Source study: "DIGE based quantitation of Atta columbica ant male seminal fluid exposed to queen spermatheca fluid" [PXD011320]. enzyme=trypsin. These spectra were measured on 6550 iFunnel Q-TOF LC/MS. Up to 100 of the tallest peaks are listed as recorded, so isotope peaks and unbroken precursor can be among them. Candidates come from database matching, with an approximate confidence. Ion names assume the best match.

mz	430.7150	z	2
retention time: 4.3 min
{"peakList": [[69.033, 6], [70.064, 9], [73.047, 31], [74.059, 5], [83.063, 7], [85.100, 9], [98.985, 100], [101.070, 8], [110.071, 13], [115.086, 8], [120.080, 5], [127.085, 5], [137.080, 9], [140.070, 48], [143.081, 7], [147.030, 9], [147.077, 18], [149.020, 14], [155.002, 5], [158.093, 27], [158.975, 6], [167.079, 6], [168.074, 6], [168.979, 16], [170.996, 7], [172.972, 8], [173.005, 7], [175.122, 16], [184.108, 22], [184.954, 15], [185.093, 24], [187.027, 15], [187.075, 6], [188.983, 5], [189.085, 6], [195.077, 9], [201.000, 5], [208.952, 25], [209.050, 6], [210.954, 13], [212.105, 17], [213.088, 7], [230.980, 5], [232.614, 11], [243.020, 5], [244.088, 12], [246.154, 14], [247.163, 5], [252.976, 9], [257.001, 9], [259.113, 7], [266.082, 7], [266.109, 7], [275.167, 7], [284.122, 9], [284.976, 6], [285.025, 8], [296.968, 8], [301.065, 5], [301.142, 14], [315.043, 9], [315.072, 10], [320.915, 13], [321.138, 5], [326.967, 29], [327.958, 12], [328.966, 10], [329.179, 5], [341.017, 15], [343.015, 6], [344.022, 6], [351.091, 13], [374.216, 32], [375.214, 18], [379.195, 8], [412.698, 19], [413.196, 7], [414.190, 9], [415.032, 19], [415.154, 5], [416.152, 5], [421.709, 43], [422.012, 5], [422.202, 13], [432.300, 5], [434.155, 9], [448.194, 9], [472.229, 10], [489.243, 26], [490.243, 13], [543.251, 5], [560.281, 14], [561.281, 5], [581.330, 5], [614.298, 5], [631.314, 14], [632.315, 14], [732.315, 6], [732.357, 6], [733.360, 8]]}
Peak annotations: 101.070 a1, 158.093 y1-NH3, 175.122 y1, 212.105 b2-H2O, 213.088 b2-NH3, 246.154 y2, 284.122 b3-NH3, 374.216 y3, 421.709 precursor-H2O 2+, 422.202 precursor-NH3 2+, 489.243 y4, 490.243 y4 13C, 543.251 y5-NH3, 560.281 y5, 561.281 y5 13C, 614.298 y6-NH3, 631.314 y6, 732.357 y7
Ranked matches:
1) QTAADQAR	0.99
Formula: C33H57N13O14 | Bond coverage: 7 of 7 | Measured neutral mass: 859.415 Da | Peptide ends: one end was not made by the enzyme